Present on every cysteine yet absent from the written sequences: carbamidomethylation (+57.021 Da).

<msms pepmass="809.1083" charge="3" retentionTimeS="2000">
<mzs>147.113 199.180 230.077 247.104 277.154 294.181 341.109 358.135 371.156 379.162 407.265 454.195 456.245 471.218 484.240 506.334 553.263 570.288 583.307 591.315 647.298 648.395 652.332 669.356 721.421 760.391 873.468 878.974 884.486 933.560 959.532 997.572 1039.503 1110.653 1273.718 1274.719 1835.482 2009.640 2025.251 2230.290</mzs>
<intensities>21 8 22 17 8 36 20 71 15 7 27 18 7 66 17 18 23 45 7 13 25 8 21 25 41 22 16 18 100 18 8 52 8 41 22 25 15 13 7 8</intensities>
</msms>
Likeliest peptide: DNQLVVPSEGLYLIYSQVLFK
Confidence: 99%
Also possible: none
Mods: none
Error: +3.7 ppm
Share of listed intensity explained: 80%
Backbone bonds with an ion: 15 of 20
Protein match: Tumor necrosis factor (TNF, P01375)
Location: 121-141
Taxon: Homo sapiens
Explained peaks:
ion	m/z
y1+	147.11
b2+	230.08
y2-NH3+	277.15
y2+	294.18
b3-NH3+	341.11
b3+	358.14
int(PSEG)	371.16
int(YSQ)	379.16
y3+	407.27
b4-NH3+	454.20
b4+	471.22
int(PSEGL)	484.24
y4+	506.33
b5-NH3+	553.26
b5+	570.29
b6-NH3+	652.33
b6+	669.36
y6+	721.42
y15++	878.97
y7+	884.49
y8+	997.57
b10+	1039.50
y9+	1110.65
y10+	1273.72
y10+ 13C	1274.72

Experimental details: Taxonomy: Homo sapiens. The sample: strain: HEK293T; material: virus-like particles; genotype: GAG-A20 (TNFAIP3) bait; treatment: TNF stimulation. Protein digestion was performed with trypsin. The data were collected using HCD fragmentation.